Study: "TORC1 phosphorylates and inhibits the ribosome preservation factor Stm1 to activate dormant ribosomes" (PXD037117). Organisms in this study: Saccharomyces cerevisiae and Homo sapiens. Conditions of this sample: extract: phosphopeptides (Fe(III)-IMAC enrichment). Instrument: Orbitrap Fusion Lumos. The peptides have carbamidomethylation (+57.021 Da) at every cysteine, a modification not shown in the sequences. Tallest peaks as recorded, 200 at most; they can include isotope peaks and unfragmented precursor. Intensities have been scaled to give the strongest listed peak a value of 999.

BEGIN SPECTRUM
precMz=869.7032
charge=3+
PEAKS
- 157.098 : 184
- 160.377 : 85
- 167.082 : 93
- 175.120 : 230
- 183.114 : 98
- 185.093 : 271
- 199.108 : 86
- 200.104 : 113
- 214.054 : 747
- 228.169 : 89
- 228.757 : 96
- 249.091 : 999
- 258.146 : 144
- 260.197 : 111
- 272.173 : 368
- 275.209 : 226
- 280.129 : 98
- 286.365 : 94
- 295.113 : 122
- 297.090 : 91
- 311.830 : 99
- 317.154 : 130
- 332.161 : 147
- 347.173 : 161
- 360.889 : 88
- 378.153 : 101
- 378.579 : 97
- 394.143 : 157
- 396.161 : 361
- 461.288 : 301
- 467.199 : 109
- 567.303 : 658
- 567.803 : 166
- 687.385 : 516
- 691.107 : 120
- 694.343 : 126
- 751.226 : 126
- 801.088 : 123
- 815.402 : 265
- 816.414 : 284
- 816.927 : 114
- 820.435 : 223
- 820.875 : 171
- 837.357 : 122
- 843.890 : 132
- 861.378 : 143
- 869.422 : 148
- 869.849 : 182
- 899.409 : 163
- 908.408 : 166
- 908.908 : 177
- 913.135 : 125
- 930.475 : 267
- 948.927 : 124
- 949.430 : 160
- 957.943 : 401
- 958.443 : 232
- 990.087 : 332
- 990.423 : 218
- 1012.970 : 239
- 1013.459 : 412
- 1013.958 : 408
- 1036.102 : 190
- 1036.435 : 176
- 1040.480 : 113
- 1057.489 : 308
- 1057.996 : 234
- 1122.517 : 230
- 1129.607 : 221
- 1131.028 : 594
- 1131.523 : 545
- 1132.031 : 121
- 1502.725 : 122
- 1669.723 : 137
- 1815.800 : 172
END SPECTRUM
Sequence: TM(+15.99)FAQVES(+79.97)DDEEAKNEPEWKK (99%)
Intensity explained: 42%
Bond coverage: 9 of 20
Observed mass: 2606.088 Da
Order not shown by the fragments: T1-M2, Q5-D9, D10-E12, A13-K14, N15-E16, P17-E18
Peak identities: 185.093: b2-CH4SO, 249.091: b2, 275.209: y2, 332.161: b3-CH4SO, 347.173: int(FAQ), 378.153: b3-H2O, 396.161: b3, 461.288: y3, 467.199: b4, 687.385: y5, 843.890: y14-H3PO4++, 908.408: y15-H3PO4++, 908.908: y15-H3PO4++ iso1, 930.475: y7, 957.943: y16-H3PO4++, 958.443: y16-H3PO4++ iso1, 1057.489: y18-H3PO4++, 1057.996: y18-H3PO4++ iso1, 1129.607: y9, 1131.028: y19-H3PO4++, 1131.523: y19-H3PO4++ iso1, 1132.031: y19-H3PO4++ iso2, 1502.725: y12, 1815.800: y15-H3PO4